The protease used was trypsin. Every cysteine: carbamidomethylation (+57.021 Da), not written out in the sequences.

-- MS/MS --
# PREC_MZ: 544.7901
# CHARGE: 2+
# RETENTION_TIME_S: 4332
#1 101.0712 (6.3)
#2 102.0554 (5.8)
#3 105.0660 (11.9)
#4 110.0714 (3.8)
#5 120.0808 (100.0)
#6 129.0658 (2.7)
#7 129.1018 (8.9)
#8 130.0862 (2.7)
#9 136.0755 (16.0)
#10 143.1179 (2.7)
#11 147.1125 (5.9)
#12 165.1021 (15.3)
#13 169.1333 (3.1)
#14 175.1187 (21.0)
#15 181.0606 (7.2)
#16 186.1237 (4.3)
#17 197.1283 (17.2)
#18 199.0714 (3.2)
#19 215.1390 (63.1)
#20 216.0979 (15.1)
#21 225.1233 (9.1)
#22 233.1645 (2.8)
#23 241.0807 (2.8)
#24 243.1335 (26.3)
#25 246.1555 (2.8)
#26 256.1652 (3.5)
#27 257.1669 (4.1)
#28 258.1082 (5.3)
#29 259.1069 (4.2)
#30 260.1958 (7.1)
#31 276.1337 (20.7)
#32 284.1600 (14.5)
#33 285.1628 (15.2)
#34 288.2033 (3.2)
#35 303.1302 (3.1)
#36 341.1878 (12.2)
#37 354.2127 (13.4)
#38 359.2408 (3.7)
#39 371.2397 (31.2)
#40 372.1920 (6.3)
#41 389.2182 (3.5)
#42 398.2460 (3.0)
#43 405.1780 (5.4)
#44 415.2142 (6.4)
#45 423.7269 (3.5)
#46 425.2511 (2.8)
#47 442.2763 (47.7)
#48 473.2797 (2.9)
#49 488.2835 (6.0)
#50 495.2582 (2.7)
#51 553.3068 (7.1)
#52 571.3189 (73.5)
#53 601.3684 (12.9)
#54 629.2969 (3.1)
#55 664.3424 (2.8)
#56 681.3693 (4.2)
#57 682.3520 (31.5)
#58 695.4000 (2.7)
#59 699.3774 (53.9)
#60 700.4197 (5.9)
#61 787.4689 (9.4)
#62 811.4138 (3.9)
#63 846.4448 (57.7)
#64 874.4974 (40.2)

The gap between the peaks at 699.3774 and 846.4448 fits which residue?
Delta = 147.0674; match: phenylalanine (F) (residue mass 147.0684).

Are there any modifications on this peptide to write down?
No modification to report.

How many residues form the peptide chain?
Residue count: 9.

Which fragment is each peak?
imm F at 120.0808 | y5 at 571.3189 | a2 at 215.1390 | y7 at 846.4448 | y6 at 699.3774 | y4 at 442.2763 | y6-17 at 682.3520 | y3 at 371.2397 | b2 at 243.1335 | y1 at 175.1187 | int FQ at 276.1337 | int PV at 197.1283 | y3-17 at 354.2127 | y6-18^2+ at 341.1878 | b2-18 at 225.1233 | y5-18 at 553.3068 | y7-17^2+ at 415.2142 | imm Q at 101.0712 | b3-18 at 372.1920 | a1 at 102.0554 | int FQE at 405.1780 | int QE at 258.1082 | y6-18 at 681.3693 | int LFQ at 389.2182 | y7^2+ at 423.7269 | b5-18 at 629.2969 | int PV-28 at 169.1333 | y4-17 at 425.2511

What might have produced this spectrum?
  ELFQEAPVR	99%

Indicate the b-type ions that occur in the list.
b2.